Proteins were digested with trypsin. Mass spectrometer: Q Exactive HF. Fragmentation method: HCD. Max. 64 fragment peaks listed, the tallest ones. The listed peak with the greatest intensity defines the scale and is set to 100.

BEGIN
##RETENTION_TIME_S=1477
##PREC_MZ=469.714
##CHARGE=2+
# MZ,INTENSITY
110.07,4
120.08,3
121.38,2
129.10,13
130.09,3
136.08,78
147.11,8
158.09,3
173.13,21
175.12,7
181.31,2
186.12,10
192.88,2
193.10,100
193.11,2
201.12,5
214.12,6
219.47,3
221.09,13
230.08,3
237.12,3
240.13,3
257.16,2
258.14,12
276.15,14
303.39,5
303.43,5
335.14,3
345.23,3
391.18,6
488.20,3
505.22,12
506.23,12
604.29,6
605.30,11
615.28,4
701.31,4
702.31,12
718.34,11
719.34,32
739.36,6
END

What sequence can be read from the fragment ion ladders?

A neutral mass of 937.413 Da follows from the precursor at m/z 469.714 with charge 2+.

We read the y series from the C-terminus, starting from water plus a proton (19.018):
y1 147.11: +128.09 = K
y2 276.15: +129.04 = E
y3 391.18: +115.03 = D
y4 505.22: +114.04 = N
y5 604.29: +99.07 = V
y6 718.34: +114.05 = N
From: last y ion; to: whole peptide (MH+); difference: 220.08 = a gap (could be G + Y, in either order)

We read the b series from the N-terminus, starting from a proton (1.007):
b2 221.09: +220.08 = a gap (could be G + Y, in either order)
b3 335.14: +114.05 = N

Result: [220.08]NVNDEK, incomplete where a mass is shown.

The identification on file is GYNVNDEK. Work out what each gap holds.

- GY: calculated 220.085, observed 220.08
Total: 937.414 Da calculated, 937.413 Da from the precursor.

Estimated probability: 0.99
Fragment ions: a2 at 193.10 | immonium Y at 136.08 | y2 at 276.15 | b2 at 221.09 | y1-H2O at 129.10 | y2-H2O at 258.14 | y4 at 505.22 | y6 at 718.34 | internal NV-CO at 186.12 | y1 at 147.11 | internal NV at 214.12 | y3 at 391.18 | y5 at 604.29 | y6-NH3 at 701.31 | y4-NH3 at 488.20 | y1-NH3 at 130.09 | b3 at 335.14 | internal ND at 230.08